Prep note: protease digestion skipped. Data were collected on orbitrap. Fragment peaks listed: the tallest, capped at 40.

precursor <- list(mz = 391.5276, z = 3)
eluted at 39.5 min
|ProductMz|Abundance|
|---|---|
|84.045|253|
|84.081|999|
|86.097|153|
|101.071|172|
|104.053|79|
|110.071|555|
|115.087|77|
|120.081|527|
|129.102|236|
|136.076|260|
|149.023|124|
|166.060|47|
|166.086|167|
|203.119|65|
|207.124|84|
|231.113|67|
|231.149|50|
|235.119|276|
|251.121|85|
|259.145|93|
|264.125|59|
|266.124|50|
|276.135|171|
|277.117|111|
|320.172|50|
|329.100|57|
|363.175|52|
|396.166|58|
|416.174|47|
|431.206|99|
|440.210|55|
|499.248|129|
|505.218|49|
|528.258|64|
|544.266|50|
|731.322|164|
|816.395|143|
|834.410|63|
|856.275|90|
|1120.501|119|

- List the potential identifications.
  KFMHTPHQF 99%

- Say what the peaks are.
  {"y1": 166.086, "y3": 431.206, "y4": 528.258, "b4": 544.266, "b7++": 440.210, "y2-H2O": 276.135, "y2-NH3": 277.117, "b2-NH3": 259.145, "b4-NH3++": 264.125, "b6-NH3++": 363.175, "internal-FMH": 416.174, "imm. Q-NH3": 84.045, "imm. K-NH3": 84.081, "imm. Q": 101.071, "imm. M": 104.053, "imm. H": 110.071, "imm. F": 120.081}

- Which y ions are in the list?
  y1, y3 and y4.

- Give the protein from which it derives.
  Protein mono-ADP-ribosyltransferase PARP8 (PARP8, Q8N3A8), residues 662 to 670.

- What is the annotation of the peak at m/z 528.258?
  The signal at m/z 528.258 is annotated y4: the last 4 residues (PHQF), charge 1+.